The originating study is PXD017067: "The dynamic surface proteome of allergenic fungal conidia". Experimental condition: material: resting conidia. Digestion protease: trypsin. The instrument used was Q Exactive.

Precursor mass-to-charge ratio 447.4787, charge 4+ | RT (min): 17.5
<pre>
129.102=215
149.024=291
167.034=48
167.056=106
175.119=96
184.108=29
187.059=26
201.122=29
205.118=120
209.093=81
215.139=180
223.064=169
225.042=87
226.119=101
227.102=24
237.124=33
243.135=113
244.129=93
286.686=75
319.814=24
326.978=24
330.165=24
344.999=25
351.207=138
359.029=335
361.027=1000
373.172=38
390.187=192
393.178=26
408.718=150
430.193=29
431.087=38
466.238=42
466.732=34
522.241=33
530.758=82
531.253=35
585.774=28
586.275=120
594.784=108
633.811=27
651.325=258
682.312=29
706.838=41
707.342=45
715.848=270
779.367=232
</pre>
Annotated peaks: y1 +R (175.119), y4++ +QRL (286.686), y5++ +E (351.207), y6++ +D (408.718), y7++ +D (466.238), y8++ +E (530.758), y9++ +Q (594.784), y10++ +L (651.325), y11++ +E (715.848), y8-NH3++ (522.241), y9-H2O++ (585.774), y9-NH3++ (586.275), y11-H2O++ (706.838), a2 (201.122), internal-DKE (373.172), y11-H2O++ M+1 (707.342)
Candidates: {"IDKELQEDDEQRLR": 0.99}
PTMs: none | Precursor mass error: -0.0 ppm | Backbone bonds with an ion: 9 of 13 | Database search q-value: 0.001 | Order taken from the database: I1-K3, Q11-L13